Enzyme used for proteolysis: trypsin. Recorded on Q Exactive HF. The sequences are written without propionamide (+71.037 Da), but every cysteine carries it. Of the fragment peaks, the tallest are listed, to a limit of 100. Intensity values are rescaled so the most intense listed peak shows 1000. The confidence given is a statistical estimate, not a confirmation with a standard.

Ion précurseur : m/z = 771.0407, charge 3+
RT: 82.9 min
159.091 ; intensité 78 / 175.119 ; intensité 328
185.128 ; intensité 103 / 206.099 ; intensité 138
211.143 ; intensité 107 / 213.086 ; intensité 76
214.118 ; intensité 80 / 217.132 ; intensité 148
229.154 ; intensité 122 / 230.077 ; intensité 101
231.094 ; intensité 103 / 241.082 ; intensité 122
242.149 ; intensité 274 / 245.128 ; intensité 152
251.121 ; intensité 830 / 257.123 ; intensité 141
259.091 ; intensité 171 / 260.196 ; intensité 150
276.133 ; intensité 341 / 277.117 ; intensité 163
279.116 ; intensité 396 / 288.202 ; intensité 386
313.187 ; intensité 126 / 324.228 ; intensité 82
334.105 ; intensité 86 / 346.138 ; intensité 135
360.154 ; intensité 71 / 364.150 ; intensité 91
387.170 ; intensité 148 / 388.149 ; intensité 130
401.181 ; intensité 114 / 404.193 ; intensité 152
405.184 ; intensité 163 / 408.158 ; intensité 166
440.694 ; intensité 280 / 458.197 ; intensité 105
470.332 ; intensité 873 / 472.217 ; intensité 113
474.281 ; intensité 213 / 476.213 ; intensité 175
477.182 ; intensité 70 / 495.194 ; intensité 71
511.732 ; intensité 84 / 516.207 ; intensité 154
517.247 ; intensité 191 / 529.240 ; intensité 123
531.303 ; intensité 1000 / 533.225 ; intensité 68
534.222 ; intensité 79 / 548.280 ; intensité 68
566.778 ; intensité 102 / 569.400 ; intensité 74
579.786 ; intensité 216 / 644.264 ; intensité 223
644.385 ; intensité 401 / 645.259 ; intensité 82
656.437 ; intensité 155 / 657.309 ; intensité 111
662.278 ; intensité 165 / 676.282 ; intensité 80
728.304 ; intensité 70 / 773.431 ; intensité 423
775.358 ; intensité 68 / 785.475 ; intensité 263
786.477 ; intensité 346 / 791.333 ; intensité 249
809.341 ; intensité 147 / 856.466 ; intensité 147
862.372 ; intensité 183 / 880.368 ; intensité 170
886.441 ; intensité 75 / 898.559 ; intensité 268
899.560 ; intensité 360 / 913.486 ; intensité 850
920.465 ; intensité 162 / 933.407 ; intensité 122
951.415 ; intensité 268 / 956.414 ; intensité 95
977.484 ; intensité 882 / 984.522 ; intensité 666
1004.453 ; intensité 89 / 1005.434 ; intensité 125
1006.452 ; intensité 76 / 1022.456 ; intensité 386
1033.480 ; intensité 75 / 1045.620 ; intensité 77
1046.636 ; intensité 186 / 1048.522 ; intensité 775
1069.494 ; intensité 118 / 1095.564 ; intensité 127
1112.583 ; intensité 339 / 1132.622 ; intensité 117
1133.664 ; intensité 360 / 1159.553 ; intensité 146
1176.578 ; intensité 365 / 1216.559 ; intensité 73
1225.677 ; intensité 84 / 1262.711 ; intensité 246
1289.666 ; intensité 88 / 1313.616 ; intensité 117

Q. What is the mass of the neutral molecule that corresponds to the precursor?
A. It comes to 2310.100 Da, via (m/z − 1.00728) × 3.

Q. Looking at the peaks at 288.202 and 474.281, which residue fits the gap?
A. The distance between the peaks is 186.079, which fits the residue mass of tryptophan (W), 186.079.

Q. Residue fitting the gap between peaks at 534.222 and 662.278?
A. Observed difference: 128.056. Matching residue: glutamine (Q). Residue mass: 128.059.

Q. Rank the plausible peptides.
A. EEFQQFAAALQAGM[+15.9949]EIGWLR
Assignment confidence: secure, 99%
Alternative assignments: none

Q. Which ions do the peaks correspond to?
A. 531.30 [y4]; 977.48 [y8]; 913.49 [y8-CH4SO]; 1048.52 [y9]; 984.52 [y9-CH4SO]; 773.43 [y6]; 644.39 [y5]; 1022.46 [b9]; 288.20 [y2]; 1176.58 [y10]; 276.13 [internal-FQ]; 1112.58 [y10-CH4SO]; 175.12 [y1]; 242.15 [internal-LQ]; 951.42 [b8]; 791.33 [b6-H2O]; 644.26 [b5-H2O]; 579.79 [y10-H2O 2+]; 474.28 [y3]; 862.37 [b7-H2O]; 259.09 [b2]; 662.28 [b5]; 277.12 [internal-EF]; 920.47 [y7]; 516.21 [b4-H2O]; 404.19 [internal-FQQ]; 809.34 [b6]; 856.47 [y7-CH4SO]; 1159.55 [y10-NH3]; 257.12 [internal-QQ]; 388.15 [b3-H2O]; 313.19 [internal-ALQ]; 1005.43 [b9-NH3]; 933.41 [b8-H2O]; 241.08 [b2-H2O]; 185.13 [internal-AL]; 231.09 [a2]; 1004.45 [b9-H2O]; 1289.67 [y11]; 334.11 [internal-GM[+15.9949]E]; 214.12 [internal-AAA]; 534.22 [b4]; 159.09 [immonium W]